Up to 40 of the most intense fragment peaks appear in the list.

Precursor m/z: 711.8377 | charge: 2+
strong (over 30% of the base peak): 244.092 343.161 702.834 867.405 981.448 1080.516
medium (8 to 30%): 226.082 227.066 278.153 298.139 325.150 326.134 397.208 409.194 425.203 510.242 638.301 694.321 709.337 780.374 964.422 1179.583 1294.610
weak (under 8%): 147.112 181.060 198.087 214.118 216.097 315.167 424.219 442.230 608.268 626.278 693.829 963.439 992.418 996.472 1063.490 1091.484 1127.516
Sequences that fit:
1. QDVVNSAAQTMMK (confidence 99%)
Modified residues: none
Elemental formula: C57H99N17O21S2
Precursor error: -2.4 ppm
Share of listed intensity explained: 92%
Bonds covered: 12 of 12
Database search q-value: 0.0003
Annotated peaks:
147.11 → y1
278.15 → y2
409.19 → y3
510.24 → y4
638.30 → y5
709.34 → y6
780.37 → y7
867.41 → y8
981.45 → y9
1080.52 → y10
1179.58 → y11
1294.61 → y12
244.09 → b2
343.16 → b3
442.23 → b4
963.44 → y9-H2O
964.42 → y9-NH3
1063.49 → y10-NH3
226.08 → b2-H2O
227.07 → b2-NH3
325.15 → b3-H2O
326.13 → b3-NH3
424.22 → b4-H2O
425.20 → b4-NH3
626.28 → b6-NH3
996.47 → b10-H2O
1127.52 → b11-H2O
216.10 → a2
315.17 → a3
702.83 → parent-H2O++
214.12 → internal VN

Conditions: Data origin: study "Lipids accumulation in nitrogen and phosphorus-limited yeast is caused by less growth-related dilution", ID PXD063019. The study covers Yarrowia lipolytica and Rhodotorula toruloides. Experimental condition: strain: IFO0880; material: cells; method: label-free data-dependent acquisition, Orbitrap Fusion Lumos. Enzyme: trypsin. Acquired with HCD fragmentation.